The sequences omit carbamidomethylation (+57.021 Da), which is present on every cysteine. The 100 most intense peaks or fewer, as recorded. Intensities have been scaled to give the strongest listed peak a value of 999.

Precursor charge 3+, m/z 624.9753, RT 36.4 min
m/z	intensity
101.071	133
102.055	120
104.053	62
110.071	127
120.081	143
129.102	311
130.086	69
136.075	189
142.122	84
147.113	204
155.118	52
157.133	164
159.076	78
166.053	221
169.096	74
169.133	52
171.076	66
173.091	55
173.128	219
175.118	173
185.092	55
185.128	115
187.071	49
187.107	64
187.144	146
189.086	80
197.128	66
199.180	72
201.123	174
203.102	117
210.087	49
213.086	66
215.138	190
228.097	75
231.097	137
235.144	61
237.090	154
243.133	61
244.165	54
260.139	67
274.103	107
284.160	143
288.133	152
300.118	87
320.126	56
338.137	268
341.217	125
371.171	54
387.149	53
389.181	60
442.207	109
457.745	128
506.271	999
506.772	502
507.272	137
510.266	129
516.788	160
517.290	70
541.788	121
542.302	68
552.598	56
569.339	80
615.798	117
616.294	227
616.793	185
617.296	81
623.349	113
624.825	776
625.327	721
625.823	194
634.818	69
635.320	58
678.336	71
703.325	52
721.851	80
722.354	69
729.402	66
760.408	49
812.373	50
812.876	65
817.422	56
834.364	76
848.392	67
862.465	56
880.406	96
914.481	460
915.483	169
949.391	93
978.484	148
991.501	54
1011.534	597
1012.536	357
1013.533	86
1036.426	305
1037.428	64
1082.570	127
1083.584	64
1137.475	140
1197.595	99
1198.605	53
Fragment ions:
mz,ion
175.118,y1 +R
510.266,y4 +FST
623.349,y5 +I
760.408,y6 +H
817.422,y7 +G
914.481,y8 +P
457.745,y8^2+
1011.534,y9 +P
506.271,y9^2+
1082.570,y10 +A
541.788,y10^2+
1197.595,y11 +D
634.818,y12^2+ +A
678.336,y13^2+ +S
721.851,y14^2+ +S
880.406,y17^2+ +STE
201.123,b2 +LS
284.160,b3-H2O
173.128,a2
274.103,internal-SAD
102.055,imm(E)
110.071,imm(H)
120.081,imm(F)
506.772,y9^2+ iso1
507.272,y9^2+ iso2
635.320,y12^2+ iso1
722.354,y14^2+ iso1
915.483,y8 iso1
1012.536,y9 iso1
1013.533,y9 iso2
1198.605,y11 iso1
Peptide: LSTESSADAPPGHIFSTR
Confidence in the match: firm
Mods: none; Formula: C80H125N23O29; Theoretical neutral mass: 1871.9014 Da; Mass error: +1.4 ppm; Intensity explained: 41%; Bonds covered: 14 of 17; From protein: Protein mono-ADP-ribosyltransferase PARP12-like (LOC116300153, A0A6P8I9U6); Observed mass: 1871.904 Da; Residues whose order the peaks leave open: T3-E4, F15-T17

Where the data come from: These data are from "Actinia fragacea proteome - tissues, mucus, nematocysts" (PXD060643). Sample source (organism): Actinia fragacea. Recorded for this sample: material: nematocysts; extract: SDT buffer protein extract, trypsin digest. Protease: trypsin. MS instrument: Q Exactive HF.